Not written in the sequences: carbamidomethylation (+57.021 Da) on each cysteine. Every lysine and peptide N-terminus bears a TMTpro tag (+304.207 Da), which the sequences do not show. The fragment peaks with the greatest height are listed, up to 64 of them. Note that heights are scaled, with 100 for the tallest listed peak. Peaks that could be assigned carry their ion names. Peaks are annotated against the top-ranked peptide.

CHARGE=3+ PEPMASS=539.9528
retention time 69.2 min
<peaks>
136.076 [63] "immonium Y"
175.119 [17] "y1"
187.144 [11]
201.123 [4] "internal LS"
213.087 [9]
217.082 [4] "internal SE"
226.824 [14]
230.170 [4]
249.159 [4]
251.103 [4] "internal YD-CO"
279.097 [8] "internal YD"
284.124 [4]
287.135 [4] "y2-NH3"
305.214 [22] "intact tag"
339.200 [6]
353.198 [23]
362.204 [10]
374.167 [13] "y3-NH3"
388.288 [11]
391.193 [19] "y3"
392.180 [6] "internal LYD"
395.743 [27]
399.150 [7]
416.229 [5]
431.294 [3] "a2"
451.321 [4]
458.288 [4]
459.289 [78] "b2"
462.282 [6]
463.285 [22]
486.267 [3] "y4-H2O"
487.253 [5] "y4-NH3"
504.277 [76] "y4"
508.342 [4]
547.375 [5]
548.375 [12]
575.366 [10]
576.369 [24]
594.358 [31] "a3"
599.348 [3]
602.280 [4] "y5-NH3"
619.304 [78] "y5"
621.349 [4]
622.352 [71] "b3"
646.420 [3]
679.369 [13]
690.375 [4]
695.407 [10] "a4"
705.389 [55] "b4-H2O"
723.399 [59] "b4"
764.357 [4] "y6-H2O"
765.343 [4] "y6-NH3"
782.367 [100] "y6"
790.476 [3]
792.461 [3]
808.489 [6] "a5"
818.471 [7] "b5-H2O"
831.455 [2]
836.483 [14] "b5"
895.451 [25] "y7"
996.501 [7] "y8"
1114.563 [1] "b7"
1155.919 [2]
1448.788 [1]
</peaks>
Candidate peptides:
* PGYTLYDLSER 0.99
Modifications: only the fixed ones
Molecular formula: C67[13C]7H113N15[15N]2O23
Theoretical neutral mass: 1616.8371 Da
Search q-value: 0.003
Cleavage: one end was not made by the enzyme
Stretches of unproven order: P1-G2, S9-E10

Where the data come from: Proteins were cut into peptides with trypsin. Instrument for these spectra: Orbitrap Fusion Lumos.